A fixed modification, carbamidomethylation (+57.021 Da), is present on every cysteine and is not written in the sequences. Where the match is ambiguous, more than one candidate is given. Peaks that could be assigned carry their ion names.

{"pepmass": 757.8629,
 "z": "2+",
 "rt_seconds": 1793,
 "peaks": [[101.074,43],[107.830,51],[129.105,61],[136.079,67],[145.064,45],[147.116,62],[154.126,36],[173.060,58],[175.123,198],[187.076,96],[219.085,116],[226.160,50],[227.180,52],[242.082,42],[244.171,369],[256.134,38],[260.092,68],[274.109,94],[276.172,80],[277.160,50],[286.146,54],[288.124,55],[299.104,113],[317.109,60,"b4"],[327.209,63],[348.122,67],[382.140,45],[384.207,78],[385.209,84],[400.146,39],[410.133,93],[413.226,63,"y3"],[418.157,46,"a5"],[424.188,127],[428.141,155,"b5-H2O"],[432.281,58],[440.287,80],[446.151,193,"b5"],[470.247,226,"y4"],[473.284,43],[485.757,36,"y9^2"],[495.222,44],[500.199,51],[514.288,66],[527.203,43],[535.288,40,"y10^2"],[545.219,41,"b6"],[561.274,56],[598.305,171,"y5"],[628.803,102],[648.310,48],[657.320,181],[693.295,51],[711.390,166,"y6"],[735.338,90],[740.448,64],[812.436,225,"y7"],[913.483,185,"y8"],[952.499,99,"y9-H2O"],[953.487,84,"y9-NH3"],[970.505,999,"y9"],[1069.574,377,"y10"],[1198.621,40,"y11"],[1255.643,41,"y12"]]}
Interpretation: DGSGEVGTTLQGHTR
Probability correct: 99%
Matched intensity: 48% | Cleavages seen: 10 of 14 | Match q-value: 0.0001 | Protein: GATOR2 complex protein WDR59 (WDR59, Q6PJI9) | Position in protein: 92-106 | Organism: Homo sapiens | Neutral mass: 1513.711 Da

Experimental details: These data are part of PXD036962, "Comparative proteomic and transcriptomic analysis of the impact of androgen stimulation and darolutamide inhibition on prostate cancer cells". Organism: Homo sapiens. The sample: strain: VCaP; material: prostate cancer cell line. Enzyme used for proteolysis: trypsin. MS/MS on Q Exactive Plus, fragmentation by HCD.